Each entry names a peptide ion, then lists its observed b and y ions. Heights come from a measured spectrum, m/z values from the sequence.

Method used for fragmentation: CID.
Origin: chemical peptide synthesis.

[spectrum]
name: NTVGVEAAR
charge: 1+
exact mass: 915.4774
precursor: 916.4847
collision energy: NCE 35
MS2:
802.442(284) [y8]
742.373(121) [b8]
701.394(559) [y7]
671.336(141) [b7]
602.326(423) [y6]
600.299(100) [b6]
545.304(136) [y5]
471.256(129) [b5]
446.236(83) [y4]
372.188(165) [b4]
317.193(999) [y3]
315.166(92) [b3]

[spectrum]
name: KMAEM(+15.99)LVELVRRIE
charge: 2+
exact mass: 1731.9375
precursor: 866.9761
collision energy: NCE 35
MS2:
1604.850(54) [y13]
1585.892(12) [b13]
1473.809(15) [y12]
1472.808(46) [b12]
1402.772(13) [y11]
1316.707(57) [b11]
1273.730(37) [y10]
1160.605(61) [b10]
1126.694(106) [y9]
1061.537(31) [b9]
1013.610(36) [y8]
948.453(154) [b8]
914.542(52) [y7]
819.410(115) [b7]
802.929(345) [y13(2+)]
793.449(999) [b13(2+)]
785.499(479) [y6]
737.408(397) [y12(2+)]
736.907(707) [b12(2+)]
720.342(813) [b6]
672.415(86) [y5]
637.368(213) [y10(2+)]
607.258(196) [b5]
573.347(100) [y4]
531.272(62) [b9(2+)]
507.309(64) [y8(2+)]
460.222(63) [b4]
417.246(100) [y3]
410.209(46) [b7(2+)]
331.180(24) [b3]
261.145(22) [y2]
260.143(22) [b2]

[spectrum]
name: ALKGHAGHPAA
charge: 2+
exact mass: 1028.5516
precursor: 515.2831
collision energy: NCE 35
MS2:
845.438(122) [y9]
772.421(999) [b8]
717.343(542) [y8]
660.321(169) [y7]
635.362(98) [b7]
578.341(154) [b6]
523.262(91) [y6]
507.304(276) [b5]
479.764(205) [y10(2+)]
470.759(788) [b10(2+)]
452.225(179) [y5]
435.241(217) [b9(2+)]
423.222(606) [y9(2+)]
395.204(30) [y4]
386.714(114) [b8(2+)]
370.245(52) [b4]
359.175(40) [y8(2+)]
313.223(26) [b3]
289.674(3) [b6(2+)]
258.145(651) [y3]
254.156(6) [b5(2+)]
185.128(23) [b2]
161.092(2) [y2]

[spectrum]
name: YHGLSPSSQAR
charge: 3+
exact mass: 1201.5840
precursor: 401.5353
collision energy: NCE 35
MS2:
829.384(4) [b8]
742.352(76) [b7]
732.363(3) [y7]
655.320(29) [b6]
645.331(27) [y6]
558.267(899) [b5]
548.279(271) [y5]
514.743(61) [b10(2+)]
479.225(247) [b9(2+)]
471.235(75) [b4]
461.247(675) [y4]
451.738(13) [y9(2+)]
423.227(13) [y8(2+)]
415.196(153) [b8(2+)]
374.215(311) [y3]
371.680(999) [b7(2+)]
366.685(73) [y7(2+)]
358.151(288) [b3]
328.164(469) [b6(2+)]
323.169(625) [y6(2+)]
301.130(374) [b2]
279.637(152) [b5(2+)]
246.156(225) [y2]
236.121(3) [b4(2+)]
231.127(168) [y4(2+)]
187.611(21) [y3(2+)]
179.579(3) [b3(2+)]
175.119(72) [y1]

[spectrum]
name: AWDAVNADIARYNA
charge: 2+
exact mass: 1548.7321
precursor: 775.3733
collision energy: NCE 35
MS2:
1346.649(305) [b12]
1292.623(117) [y12]
1183.585(461) [b11]
1177.596(66) [y11]
1106.559(134) [y10]
1027.484(264) [b10]
1007.490(591) [y9]
956.447(190) [b9]
893.448(195) [y8]
843.363(107) [b8]
822.410(314) [y7]
739.855(268) [y13(2+)]
730.849(999) [b13(2+)]
728.336(229) [b7]
707.383(157) [y6]
673.828(351) [b12(2+)]
657.299(93) [b6]
594.299(443) [y5]
592.296(124) [b11(2+)]
589.302(45) [y11(2+)]
543.256(185) [b5]
523.262(479) [y4]
504.249(23) [y9(2+)]
447.227(31) [y8(2+)]
444.188(101) [b4]
373.151(123) [b3]
367.161(141) [y3]
258.124(52) [b2]

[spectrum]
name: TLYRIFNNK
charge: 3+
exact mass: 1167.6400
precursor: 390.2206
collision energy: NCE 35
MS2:
908.499(1) [b7]
794.456(1) [b6]
791.452(1) [y6]
647.388(7) [b5]
635.351(25) [y5]
534.303(567) [b4]
522.267(31) [y4]
511.775(7) [b8(2+)]
477.761(999) [y7(2+)]
454.753(1) [b7(2+)]
397.732(4) [b6(2+)]
378.202(19) [b3]
375.199(45) [y3]
324.197(14) [b5(2+)]
267.655(15) [b4(2+)]
261.637(12) [y4(2+)]
261.156(12) [y2]
215.139(429) [b2]
188.103(109) [y3(2+)]
147.113(7) [y1]
131.081(1) [y2(2+)]